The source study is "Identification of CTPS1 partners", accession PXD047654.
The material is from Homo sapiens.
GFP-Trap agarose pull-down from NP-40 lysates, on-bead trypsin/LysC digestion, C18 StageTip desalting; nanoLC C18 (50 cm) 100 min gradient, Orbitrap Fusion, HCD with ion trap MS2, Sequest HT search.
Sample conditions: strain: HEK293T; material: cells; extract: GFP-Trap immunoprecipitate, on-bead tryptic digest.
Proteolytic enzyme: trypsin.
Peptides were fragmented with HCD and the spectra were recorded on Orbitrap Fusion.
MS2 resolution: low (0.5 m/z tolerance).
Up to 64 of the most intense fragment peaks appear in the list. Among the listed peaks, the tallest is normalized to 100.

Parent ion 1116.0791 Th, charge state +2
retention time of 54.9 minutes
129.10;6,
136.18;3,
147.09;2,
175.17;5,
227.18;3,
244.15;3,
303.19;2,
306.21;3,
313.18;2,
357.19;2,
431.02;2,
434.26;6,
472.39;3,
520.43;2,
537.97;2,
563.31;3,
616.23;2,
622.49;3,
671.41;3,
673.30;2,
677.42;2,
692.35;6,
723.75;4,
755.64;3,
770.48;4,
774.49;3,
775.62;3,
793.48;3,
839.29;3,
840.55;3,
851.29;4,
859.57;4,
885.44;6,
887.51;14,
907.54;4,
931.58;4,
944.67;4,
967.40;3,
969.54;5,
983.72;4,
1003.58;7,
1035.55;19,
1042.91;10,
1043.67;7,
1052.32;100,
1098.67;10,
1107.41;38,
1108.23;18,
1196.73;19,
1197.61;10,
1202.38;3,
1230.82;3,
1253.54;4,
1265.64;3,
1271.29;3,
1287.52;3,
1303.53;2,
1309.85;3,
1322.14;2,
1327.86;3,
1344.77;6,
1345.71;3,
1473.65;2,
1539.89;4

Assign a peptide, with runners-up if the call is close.
SRLFVGNLPPDITEEEMRK
Confidence: 99%

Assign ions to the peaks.
y1: 147.09
y2: 303.19
y3: 434.26
y4: 563.31
y5: 692.35
y8: 1035.55
y11: 1344.77
b2: 244.15
b3: 357.19
b7: 774.49
b8: 887.51
b11: 1196.73
b12: 1309.85
b14: 1539.89
b18^2: 1042.91
y1-H2O: 129.10
b2-NH3: 227.18
a8: 859.57
precursor-H2O^2: 1107.41
b11 isotope: 1197.61
y11 isotope: 1345.71

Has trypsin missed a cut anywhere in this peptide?
2 left uncut: after R2 and R18.

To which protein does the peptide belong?
Non-POU domain-containing octamer-binding protein (NONO, Q15233), residues 74 to 92.

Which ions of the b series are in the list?
b2, b3, b7, b8, b11, b12, b14 and b18.

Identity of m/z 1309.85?
m/z 1309.85 is b12: the first 12 residues (SRLFVGNLPPDI), charge 1+.